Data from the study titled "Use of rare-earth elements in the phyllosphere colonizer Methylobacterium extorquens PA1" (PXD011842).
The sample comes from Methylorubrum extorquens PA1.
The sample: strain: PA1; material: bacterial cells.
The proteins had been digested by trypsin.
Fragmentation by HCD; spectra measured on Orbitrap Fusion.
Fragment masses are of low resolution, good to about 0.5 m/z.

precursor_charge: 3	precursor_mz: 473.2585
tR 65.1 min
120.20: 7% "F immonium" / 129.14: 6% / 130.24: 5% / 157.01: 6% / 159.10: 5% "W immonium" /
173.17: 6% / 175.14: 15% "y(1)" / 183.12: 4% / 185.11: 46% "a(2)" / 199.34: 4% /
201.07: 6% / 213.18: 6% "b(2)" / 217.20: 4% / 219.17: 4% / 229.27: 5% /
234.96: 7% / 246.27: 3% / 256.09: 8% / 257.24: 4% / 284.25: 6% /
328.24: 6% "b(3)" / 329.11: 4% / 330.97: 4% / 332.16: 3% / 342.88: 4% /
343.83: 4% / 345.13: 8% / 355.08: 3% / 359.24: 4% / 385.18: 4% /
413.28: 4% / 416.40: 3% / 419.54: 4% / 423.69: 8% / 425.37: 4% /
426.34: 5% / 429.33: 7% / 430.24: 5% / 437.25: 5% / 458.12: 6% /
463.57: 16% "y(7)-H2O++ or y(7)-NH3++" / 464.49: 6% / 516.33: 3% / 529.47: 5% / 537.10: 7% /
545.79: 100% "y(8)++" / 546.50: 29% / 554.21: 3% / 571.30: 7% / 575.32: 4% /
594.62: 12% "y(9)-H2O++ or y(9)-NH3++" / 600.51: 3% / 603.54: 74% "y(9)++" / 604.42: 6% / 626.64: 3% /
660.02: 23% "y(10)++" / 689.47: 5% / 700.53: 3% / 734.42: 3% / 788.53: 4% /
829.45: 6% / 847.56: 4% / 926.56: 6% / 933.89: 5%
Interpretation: VIDFPWTEVRR
Confidence: 99%
Also possible: none close
Modifications: none; Formula: C66H100N18O17; Theoretical neutral mass: 1416.7514 Da; Precursor error: +1.6 ppm; Intensity explained: 52%